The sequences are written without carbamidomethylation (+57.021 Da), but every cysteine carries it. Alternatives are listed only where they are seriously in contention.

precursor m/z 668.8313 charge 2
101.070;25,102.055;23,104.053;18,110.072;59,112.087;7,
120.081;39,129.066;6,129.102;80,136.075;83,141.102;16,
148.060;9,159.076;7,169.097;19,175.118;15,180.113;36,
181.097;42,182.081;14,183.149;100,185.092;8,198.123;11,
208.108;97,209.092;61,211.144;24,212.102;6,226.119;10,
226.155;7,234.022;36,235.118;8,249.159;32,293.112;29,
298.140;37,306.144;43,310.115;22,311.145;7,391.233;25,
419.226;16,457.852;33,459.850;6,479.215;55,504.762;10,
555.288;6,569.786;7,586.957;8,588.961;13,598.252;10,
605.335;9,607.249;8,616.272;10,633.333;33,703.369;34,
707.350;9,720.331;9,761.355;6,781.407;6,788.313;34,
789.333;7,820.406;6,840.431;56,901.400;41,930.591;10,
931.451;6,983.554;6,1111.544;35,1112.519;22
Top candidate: QPPLLGDHPAEY
Confidence: 99%
Modified residues: none; Error: +1.6 ppm; Explained intensity: 64%; Bond coverage: 6 of 11; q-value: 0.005; Source protein: Heterogeneous nuclear ribonucleoprotein L (Hnrnpl, Q8R081); Order taken from the database: Q1-P2, P3-L4, G6-D7, P9-E11
Interpreted peaks: int PL-CO (183.149), b2-H2O+ (208.108), imm Y (136.075), b2-NH3+ (209.092), imm H (110.072), b8-H2O+ (840.431), y4+ (479.215), b3-NH3+ (306.144), y8+ (901.400), int PAE (298.140), y10+ (1111.544), b7-H2O+ (703.369), y7+ (788.313), int PLLGDH (633.333), y2-H2O+ (293.112), a1+ (101.070), int PL (211.144), imm E (102.055), int GDH (310.115), int PA (169.097), b4-NH3+ (419.226), int PA-CO (141.102), y1+ (182.081), a2+ (198.123), b2+ (226.119), y5+ (616.272), b10-H2O++ (504.762), int HP (235.118), b11-NH3++ (569.786)

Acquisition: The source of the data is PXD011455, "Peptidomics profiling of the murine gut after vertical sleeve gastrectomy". The sample is from Mus musculus. The study asks whether raised plasma GLP-1 and PYY after bariatric surgery come from changes in gut hormone production. Peptides were profiled in stomach, intestinal regions and pancreas of mice after vertical sleeve gastrectomy or sham surgery. Sample details: extract: 80% acetonitrile supernatant, HLB solid phase extraction, reduced and alkylated peptides. Which protease was used? None; the peptides were measured undigested. The data come from Q Exactive.